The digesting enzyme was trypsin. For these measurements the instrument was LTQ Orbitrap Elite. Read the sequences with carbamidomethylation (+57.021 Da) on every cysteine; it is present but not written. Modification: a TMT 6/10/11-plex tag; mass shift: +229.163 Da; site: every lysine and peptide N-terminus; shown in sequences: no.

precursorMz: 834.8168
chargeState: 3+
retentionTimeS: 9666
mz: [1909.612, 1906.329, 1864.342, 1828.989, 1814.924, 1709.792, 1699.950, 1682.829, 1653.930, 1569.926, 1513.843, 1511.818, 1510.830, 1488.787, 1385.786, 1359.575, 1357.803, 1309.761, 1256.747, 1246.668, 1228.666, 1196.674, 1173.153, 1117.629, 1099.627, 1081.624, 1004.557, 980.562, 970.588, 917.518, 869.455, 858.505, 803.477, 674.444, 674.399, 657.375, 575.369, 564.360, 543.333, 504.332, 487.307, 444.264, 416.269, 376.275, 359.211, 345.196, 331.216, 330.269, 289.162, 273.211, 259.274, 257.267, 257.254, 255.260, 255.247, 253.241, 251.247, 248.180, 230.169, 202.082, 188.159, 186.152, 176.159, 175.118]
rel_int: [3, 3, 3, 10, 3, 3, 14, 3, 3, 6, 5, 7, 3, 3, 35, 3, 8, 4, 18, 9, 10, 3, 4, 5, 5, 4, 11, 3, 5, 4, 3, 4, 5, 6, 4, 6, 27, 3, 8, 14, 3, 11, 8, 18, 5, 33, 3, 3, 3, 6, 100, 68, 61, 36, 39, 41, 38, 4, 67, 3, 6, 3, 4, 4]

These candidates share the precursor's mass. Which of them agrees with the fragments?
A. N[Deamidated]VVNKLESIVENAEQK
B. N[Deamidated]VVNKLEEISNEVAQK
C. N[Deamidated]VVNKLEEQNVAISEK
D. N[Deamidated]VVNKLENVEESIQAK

B, namely N[Deamidated]VVNKLEEISNEVAQK.

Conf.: 99%
Fragment assignments:
- y1+, 376.28
- y2+, 504.33
- y3+, 575.37
- y4+, 674.44
- y5+, 803.48
- y6+, 917.52
- y7+, 1004.56
- y8+, 1117.63
- y9+, 1246.67
- y11+, 1488.79
- y13++, 980.56
- b1+, 345.20
- b2+, 444.26
- b3+, 543.33
- b4+, 657.38
- b6++, 564.36
- b7+, 1256.75
- b8+, 1385.79
- b11+, 1699.95
- b12+, 1828.99
- y2-NH3+, 487.31
- y8-H2O+, 1099.63
- y9-H2O+, 1228.67
- a2+, 416.27
- a8+, 1357.80
- intact tag, 230.17